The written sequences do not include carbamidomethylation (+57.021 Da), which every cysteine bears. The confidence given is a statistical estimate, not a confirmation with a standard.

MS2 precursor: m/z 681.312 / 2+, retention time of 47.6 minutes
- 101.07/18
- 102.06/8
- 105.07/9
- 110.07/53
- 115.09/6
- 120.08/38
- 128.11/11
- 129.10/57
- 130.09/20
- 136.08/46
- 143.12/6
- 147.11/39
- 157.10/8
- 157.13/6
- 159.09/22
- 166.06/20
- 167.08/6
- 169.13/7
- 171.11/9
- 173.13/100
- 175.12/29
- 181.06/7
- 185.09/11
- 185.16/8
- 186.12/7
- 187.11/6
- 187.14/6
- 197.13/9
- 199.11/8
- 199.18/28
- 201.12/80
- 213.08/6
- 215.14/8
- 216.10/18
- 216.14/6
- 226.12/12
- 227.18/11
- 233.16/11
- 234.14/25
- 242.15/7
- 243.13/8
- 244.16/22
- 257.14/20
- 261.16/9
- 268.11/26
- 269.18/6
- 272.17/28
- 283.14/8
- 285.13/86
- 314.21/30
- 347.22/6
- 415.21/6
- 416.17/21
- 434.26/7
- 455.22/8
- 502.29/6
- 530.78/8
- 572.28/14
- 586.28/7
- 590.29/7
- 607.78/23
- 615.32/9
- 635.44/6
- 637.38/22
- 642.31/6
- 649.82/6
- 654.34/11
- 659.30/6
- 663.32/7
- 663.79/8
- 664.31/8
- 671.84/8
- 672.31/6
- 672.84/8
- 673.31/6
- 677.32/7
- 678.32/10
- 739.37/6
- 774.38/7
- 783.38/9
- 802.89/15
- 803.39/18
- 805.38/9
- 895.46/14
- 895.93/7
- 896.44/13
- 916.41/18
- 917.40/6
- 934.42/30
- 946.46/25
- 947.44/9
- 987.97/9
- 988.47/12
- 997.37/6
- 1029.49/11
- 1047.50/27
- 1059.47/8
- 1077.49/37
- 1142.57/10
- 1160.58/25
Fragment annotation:
  147.11 y1 +K
  234.14 y2 +S
  347.22 y3 +L
  434.26 y4 +S
  654.34 y6 +GY
  783.38 y7 +E
  946.46 y8 +Y
  1077.49 y9 +M
  607.78 y10++ +H
  285.13 b2 +FH
  416.17 b3 +M
  129.10 y1-H2O
  130.09 y1-NH3
  216.14 y2-H2O
  1059.47 y9-H2O
  997.37 b8-H2O
  257.14 a2
  672.31 precursor-H2O++
  102.06 immonium E
  110.07 immonium H
  120.08 immonium F
  136.08 immonium Y
Best candidate: FHMYEGYSLSK (confidence 99%)
Theoretical neutral mass: 1360.6122 Da | Bonds covered: 9 of 10 | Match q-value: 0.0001

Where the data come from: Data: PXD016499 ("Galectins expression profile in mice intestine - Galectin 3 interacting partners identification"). This sample is of Mus musculus origin. Conditions of this sample: strain: C57BL/6; material: jejunum enterocytes. Proteins were cut into peptides with trypsin. Tandem mass spectra were obtained by HCD.